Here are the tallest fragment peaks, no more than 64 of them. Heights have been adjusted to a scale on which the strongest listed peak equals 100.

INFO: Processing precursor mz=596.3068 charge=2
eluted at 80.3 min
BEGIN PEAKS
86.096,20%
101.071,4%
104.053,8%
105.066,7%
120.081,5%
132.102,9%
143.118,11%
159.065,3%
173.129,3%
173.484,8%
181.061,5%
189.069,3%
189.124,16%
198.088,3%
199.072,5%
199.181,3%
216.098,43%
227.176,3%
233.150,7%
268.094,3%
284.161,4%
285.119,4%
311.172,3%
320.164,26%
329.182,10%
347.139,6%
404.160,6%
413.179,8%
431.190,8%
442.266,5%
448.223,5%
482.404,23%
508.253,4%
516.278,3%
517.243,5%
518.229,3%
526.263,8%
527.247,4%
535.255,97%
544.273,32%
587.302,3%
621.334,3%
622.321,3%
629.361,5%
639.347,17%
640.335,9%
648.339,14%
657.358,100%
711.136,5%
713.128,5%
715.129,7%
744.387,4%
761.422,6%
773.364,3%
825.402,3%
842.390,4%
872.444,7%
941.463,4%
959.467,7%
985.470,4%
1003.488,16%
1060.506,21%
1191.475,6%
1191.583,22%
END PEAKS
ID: SQSQLISQMGI 99%
Molecular formula: C49H86N14O18S | Error: +2.1 ppm | Backbone bonds with an ion: 8 of 10 | From protein: TOX high mobility group box family member 2 (TOX2, Q96NM4) | Protein's organism: Homo sapiens | Order not fixed by the main ion series: S1-Q2, S3-Q4
What each peak is: 86.096 is L/I immonium; 101.071 is Q immonium; 104.053 is M immonium; 132.102 is y(1); 189.069 is int(MG); 189.124 is y(2); 198.088 is b(2)-H2O; 199.072 is b(2)-NH3; 199.181 is int(LI-CO); 216.098 is b(2); 227.176 is int(LI); 285.119 is b(3)-H2O; 311.172 is int(SQL-H2O); 320.164 is y(3); 329.182 is int(SQL); 347.139 is int(SQM); 404.160 is int(SQMG); 413.179 is b(4)-H2O; 431.190 is b(4); 442.266 is int(SQLI); 448.223 is y(4); 516.278 is a(5); 517.243 is y(5)-H2O; 518.229 is y(5)-NH3; 526.263 is b(5)-H2O; 527.247 is b(5)-NH3; 535.255 is y(5); 544.273 is b(5); 587.302 is precursor-H2O++; 629.361 is a(6); 639.347 is b(6)-H2O; 640.335 is b(6)-NH3; 648.339 is y(6); 657.358 is b(6); 744.387 is b(7); 761.422 is y(7); 872.444 is b(8); 985.470 is b(9)-H2O; 1003.488 is b(9); 1060.506 is b(10)

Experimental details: Organism(s): Homo sapiens. Sample conditions: run type: fraction series; strain: SK-N-MC expressing HLA-A*02:01; material: cells; health: Ewing sarcoma; treatment: untreated; extract: HLA class I peptides (bb7.2 immunoprecipitation); fraction: 3. Enzyme field: none; sample not digested. Measurements were performed with Orbitrap Fusion as the instrument.